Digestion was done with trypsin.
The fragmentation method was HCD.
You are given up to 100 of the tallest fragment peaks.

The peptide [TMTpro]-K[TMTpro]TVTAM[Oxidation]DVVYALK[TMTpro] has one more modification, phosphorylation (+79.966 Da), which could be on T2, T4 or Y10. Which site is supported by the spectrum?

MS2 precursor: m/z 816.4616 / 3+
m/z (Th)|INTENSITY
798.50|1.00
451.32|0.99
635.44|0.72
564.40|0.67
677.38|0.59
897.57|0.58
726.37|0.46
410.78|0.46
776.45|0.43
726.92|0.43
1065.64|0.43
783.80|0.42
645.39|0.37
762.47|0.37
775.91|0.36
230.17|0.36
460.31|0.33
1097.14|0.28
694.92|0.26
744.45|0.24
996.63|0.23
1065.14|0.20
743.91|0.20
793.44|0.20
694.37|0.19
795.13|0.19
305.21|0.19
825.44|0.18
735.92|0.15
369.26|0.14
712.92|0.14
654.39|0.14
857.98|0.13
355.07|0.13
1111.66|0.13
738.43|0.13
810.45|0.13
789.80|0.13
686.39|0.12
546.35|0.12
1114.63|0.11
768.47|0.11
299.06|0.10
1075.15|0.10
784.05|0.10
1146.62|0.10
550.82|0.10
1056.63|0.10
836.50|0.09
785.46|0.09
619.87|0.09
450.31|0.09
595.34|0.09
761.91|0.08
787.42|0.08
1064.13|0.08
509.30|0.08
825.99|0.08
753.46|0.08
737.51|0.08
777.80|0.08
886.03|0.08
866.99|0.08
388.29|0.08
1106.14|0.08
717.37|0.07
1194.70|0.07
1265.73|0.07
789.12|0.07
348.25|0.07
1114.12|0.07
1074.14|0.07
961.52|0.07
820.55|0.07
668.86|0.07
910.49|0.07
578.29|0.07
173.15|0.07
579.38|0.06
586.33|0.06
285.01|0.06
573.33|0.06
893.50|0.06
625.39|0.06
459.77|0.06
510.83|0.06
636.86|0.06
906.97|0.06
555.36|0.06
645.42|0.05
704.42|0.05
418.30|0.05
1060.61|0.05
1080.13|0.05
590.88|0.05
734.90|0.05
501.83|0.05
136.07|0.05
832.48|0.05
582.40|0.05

The peptide is [TMTpro]-K[TMTpro]T[Phospho]VTAM[Oxidation]DVVYALK[TMTpro], with the modification on T2. Take b2²⁺ at 459.77 and b3²⁺ at 509.30: this evidence fits T2 and not T4. Agreement with b7²⁺ at 726.37, y4 at 798.50 and y5 at 897.57 is found for T2 but not for Y10.

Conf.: 0.99
Assigned peaks:
m/z 136.07: imm(Y)
m/z 305.21: cleaved tag
m/z 369.26: b1²⁺
m/z 410.78: b2-H3PO4²⁺
m/z 451.32: y1
m/z 459.77: b2²⁺
m/z 460.31: b3-H3PO4²⁺
m/z 509.30: b3²⁺
m/z 510.83: b4-H3PO4²⁺
m/z 546.35: b5-H3PO4²⁺
m/z 550.82: b4-H2O²⁺
m/z 564.40: y2
m/z 586.33: b5-H2O²⁺
m/z 595.34: b5²⁺
m/z 619.87: b6-H3PO4²⁺
m/z 635.44: y3
m/z 668.86: b6²⁺
m/z 677.38: b7-H3PO4²⁺
m/z 717.37: b7-H2O²⁺
m/z 726.37: b7²⁺
m/z 726.92: b8-H3PO4²⁺
m/z 737.51: b1
m/z 775.91: b8²⁺
m/z 776.45: b9-H3PO4²⁺
m/z 783.80: precursor-H3PO4³⁺
m/z 795.13: precursor-CH4SO³⁺
m/z 798.50: y4
m/z 810.45: precursor-H2O³⁺
m/z 820.55: b2-H3PO4
m/z 825.44: b9²⁺
m/z 857.98: b10-H3PO4²⁺
m/z 893.50: b11-H3PO4²⁺
m/z 897.57: y5
m/z 906.97: b10²⁺
m/z 996.63: y6
m/z 1111.66: y7
m/z 1194.70: y8-CH4SO
m/z 1265.73: y9-CH4SO